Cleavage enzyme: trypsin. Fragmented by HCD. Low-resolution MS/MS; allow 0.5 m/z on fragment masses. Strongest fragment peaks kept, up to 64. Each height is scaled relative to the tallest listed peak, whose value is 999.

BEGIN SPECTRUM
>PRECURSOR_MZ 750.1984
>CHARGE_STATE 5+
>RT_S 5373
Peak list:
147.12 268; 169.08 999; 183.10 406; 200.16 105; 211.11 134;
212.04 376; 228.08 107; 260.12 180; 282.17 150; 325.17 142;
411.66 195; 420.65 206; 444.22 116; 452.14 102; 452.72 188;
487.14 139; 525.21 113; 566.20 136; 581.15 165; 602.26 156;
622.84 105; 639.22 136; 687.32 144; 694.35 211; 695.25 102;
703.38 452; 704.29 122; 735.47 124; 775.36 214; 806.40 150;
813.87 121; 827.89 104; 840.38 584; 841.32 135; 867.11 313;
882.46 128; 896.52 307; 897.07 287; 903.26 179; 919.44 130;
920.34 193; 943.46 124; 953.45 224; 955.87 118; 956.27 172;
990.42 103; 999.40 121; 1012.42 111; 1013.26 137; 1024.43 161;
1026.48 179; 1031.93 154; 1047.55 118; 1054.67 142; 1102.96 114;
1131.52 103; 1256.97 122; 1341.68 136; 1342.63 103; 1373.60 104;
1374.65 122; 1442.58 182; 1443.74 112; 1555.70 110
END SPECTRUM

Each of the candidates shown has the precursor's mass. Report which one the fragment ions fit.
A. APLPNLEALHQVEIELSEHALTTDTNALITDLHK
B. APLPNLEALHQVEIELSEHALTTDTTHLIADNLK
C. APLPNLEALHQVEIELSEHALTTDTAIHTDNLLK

Answer: C (APLPNLEALHQVEIELSEHALTTDTAIHTDNLLK).

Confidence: very high
Peak annotations: 147.12: y1, 260.12: y2, 487.14: y4, 602.26: y5, 703.38: y6, 840.38: y7, 420.65: y7++, 953.45: y8, 1024.43: y9, 1341.68: y12, 1442.58: y13, 1555.70: y14, 813.87: y15++, 882.46: y16++, 990.42: y18++, 169.08: b2, 282.17: b3, 735.47: b7, 806.40: b8, 919.44: b9, 827.89: b15++, 704.29: y6 M+1, 841.32: y7 M+1, 1342.63: y12 M+1, 1443.74: y13 M+1